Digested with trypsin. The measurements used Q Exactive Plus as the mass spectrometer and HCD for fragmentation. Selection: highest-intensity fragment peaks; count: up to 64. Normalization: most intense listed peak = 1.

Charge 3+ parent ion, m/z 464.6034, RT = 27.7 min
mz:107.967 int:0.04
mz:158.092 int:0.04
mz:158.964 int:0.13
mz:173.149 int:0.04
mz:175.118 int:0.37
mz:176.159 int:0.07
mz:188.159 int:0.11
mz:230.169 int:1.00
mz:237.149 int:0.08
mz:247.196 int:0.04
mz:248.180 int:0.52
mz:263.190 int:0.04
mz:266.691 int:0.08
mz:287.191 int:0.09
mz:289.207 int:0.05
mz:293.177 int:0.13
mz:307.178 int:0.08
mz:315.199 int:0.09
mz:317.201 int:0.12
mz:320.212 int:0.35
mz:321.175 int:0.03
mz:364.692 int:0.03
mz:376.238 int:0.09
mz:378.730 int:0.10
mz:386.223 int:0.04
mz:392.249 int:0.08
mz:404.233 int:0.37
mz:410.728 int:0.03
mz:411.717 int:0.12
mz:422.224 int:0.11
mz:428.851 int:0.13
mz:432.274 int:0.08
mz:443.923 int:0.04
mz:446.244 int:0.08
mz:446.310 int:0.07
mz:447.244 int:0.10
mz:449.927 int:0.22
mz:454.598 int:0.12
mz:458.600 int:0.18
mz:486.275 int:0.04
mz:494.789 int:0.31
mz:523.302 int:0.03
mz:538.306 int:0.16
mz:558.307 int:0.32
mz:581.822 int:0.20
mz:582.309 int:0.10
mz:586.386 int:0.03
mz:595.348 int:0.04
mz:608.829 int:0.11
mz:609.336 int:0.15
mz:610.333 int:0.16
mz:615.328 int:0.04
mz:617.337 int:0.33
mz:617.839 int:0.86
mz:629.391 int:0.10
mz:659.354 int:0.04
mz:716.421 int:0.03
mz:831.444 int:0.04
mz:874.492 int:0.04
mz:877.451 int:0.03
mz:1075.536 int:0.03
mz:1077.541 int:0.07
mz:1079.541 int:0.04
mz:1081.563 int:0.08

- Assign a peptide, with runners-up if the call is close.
    [TMT6plex]-SSPGTSNK[TMT6plex]R [high]

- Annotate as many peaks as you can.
  158.092 -> y1-NH3, 175.118 -> y1, 230.169 -> intact tag, 266.691 -> y2++, 289.207 -> a1, 315.199 -> y3-NH3++, 317.201 -> b1, 376.238 -> a2, 386.223 -> b2-H2O, 404.233 -> b2, 458.600 -> prec-H2O+++, 486.275 -> y7-NH3++, 494.789 -> y7++, 538.306 -> y8++, 558.307 -> b4, 629.391 -> y3-NH3, 659.354 -> b5, 716.421 -> y4-NH3, 874.492 -> y6-NH3

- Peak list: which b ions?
  b1, b2, b4 and b5.